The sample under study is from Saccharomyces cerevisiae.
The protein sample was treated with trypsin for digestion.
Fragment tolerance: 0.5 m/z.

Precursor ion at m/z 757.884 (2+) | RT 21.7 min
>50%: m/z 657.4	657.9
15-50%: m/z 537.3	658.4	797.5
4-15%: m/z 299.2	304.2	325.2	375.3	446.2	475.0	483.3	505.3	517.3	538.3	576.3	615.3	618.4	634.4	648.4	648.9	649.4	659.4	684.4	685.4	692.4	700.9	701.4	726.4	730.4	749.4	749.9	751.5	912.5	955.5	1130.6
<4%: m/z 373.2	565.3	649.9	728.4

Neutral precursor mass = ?
Result 1513.753 Da; calc: (m/z − 1.00728) × 2.

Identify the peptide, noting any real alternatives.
{"NSPSFNALFYLNK": "almost certain"}

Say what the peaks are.
y(11) 2+ 657.4
y(6) 797.5
y(4) 537.3
y(5) 684.4
y(11)-H2O 2+ 648.4
b(7)-NH3 701.4
y(4) M+1 538.3
b(3) 299.2
a(5) 505.3
y(12) 2+ 700.9
y(5) M+1 685.4
y(9) 2+ 565.3

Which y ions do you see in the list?
y4, y5, y6, y9, y11 and y12.

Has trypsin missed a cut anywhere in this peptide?
Count: 0.

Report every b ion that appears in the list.
b3.